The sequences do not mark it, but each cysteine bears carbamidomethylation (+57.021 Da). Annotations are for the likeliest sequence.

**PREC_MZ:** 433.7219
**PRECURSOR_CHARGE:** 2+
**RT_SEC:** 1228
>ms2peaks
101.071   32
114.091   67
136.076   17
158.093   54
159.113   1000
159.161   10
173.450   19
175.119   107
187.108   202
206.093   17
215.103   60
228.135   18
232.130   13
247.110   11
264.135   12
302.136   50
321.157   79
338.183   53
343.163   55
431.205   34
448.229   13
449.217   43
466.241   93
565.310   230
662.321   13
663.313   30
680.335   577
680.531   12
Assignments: y1 +R at 175.12, y2 +Y at 338.18, y3 +Q at 466.24, y4 +V at 565.31, y5 +D at 680.34, b2 +SV at 187.11, b3 +D at 302.14, y1-NH3 at 158.09, y2-NH3 at 321.16, y3-H2O at 448.23, y3-NH3 at 449.22, y5-H2O at 662.32, y5-NH3 at 663.31, a2 at 159.11, int(VD) at 215.10, int(VQ) at 228.14, int(DVQ) at 343.16, imm. Q at 101.07, imm. Y at 136.08
Assignment: SVDVQYR (99%)
Mods: none | Mass error: -0.2 ppm | Matched intensity: 93% | Cleavages seen: 5 of 6 | Protein: Major outer membrane protein (HMPREF0397_1003, D5RCR8) | Position in protein: 59-65 | Taxon: Fusobacterium nucleatum | Termini: one end was not made by the enzyme

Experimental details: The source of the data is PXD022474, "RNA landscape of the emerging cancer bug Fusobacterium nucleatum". Origin (species): Fusobacterium nucleatum subsp. nucleatum ATCC 23726. The enzyme used for digestion was trypsin. Spectra from Orbitrap Fusion, fragmentation method HCD.